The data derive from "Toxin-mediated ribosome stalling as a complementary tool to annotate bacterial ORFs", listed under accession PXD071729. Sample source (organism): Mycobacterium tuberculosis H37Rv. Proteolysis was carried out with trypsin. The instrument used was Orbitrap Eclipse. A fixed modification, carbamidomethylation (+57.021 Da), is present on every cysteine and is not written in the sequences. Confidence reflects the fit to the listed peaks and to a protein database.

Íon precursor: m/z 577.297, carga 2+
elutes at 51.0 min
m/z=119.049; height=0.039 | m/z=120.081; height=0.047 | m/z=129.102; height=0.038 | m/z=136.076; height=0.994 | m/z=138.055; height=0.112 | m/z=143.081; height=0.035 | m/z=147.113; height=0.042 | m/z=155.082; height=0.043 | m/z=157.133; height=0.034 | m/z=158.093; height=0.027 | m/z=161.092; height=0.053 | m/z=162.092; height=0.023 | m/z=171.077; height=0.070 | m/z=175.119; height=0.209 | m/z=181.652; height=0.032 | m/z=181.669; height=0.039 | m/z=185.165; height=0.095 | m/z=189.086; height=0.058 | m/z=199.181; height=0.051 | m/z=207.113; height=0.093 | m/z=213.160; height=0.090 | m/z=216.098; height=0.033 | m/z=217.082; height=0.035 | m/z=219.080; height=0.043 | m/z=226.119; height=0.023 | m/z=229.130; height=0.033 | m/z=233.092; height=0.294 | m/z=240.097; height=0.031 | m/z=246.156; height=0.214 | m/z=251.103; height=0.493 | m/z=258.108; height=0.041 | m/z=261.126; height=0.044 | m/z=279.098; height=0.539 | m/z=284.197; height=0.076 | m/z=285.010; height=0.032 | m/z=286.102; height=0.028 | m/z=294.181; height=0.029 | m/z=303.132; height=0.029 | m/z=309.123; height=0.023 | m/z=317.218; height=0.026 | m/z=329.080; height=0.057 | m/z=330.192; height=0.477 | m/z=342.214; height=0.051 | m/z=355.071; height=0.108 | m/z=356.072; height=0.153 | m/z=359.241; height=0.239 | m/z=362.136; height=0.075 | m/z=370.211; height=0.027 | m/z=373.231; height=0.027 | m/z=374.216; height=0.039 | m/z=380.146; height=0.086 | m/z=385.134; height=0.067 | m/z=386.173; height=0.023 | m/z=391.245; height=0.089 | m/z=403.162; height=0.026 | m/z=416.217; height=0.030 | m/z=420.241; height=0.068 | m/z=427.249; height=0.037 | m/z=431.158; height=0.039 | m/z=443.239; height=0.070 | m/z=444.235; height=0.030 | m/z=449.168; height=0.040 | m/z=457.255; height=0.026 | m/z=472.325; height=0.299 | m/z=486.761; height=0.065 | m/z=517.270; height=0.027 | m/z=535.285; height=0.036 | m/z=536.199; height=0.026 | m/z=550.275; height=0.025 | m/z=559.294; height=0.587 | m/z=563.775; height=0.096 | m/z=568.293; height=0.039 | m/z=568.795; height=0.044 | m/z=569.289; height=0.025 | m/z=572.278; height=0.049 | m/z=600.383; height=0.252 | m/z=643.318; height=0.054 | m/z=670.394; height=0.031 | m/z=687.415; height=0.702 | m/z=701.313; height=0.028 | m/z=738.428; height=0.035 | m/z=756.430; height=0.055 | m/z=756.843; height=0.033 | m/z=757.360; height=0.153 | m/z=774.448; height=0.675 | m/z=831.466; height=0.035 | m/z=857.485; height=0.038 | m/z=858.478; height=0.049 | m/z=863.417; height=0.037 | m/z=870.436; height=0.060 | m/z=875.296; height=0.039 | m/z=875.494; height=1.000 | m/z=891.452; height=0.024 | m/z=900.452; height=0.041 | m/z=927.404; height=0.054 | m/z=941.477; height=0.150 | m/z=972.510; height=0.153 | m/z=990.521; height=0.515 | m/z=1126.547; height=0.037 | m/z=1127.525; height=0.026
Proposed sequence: YDTSSQILAR - 0.99
Modified residues: none | Matched intensity: 61% | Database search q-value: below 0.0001 | From protein: Putative cytochrome P450 123 (cyp123, P9WPP5) | Organism: Mycobacterium tuberculosis
Explained peaks:
  136.076 immonium Y
  158.093 y1-NH3
  161.092 internal TS-CO
  171.077 internal TS-H2O
  175.119 y1
  189.086 internal TS
  216.098 internal SQ
  217.082 internal DT
  229.130 y2-NH3
  246.156 y2
  251.103 a2
  279.098 b2
  303.132 internal SSQ
  342.214 y3-NH3
  359.241 y3
  362.136 b3-H2O
  380.146 b3
  416.217 internal SSQI
  449.168 b4-H2O
  472.325 y4
  486.761 y9-H2O^2+
  536.199 b5-H2O
  568.293 precursor-H2O^2+
  568.795 precursor-H2O^2+ isotope
  600.383 y5
  670.394 y6-NH3
  687.415 y6
  756.430 y7-H2O
  774.448 y7
  857.485 y8-H2O
  875.494 y8
  972.510 y9-H2O
  990.521 y9
Likely co-fragmented peptide: VIAINAEPNGR, 2+, precursor 577.32. Ions: b2 213.160, b3 284.197, y4 443.239, y5 572.278, y6 643.318, y7 757.360, y9 941.477